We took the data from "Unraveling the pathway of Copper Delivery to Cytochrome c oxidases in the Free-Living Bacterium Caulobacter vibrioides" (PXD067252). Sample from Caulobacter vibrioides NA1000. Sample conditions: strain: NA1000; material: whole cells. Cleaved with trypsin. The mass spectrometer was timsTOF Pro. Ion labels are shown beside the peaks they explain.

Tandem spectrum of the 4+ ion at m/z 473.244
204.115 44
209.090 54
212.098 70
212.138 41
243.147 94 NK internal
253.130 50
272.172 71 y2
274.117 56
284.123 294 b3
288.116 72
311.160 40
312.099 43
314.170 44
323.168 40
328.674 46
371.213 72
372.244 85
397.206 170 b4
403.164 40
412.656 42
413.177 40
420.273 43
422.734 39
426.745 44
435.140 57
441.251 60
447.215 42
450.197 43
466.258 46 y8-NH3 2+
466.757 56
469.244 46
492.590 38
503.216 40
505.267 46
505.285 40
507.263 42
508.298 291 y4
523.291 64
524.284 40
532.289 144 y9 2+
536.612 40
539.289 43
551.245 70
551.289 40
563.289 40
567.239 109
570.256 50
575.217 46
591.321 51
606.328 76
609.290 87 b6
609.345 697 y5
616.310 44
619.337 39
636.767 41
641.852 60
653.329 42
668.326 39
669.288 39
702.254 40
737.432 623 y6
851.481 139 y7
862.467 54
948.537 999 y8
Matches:
  PADIPDAFDPNKTHVPR (prob. 0.99)
Mods: none
Molecular formula: C84H128N24O26
Explained intensity: 59%
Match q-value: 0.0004
Protein match: Catalase-peroxidase (katG, O31066)
Species: Caulobacter vibrioides
Residues whose order the peaks leave open: P1-D3, P5-D6, A7-F8, H14-V15, P16-R17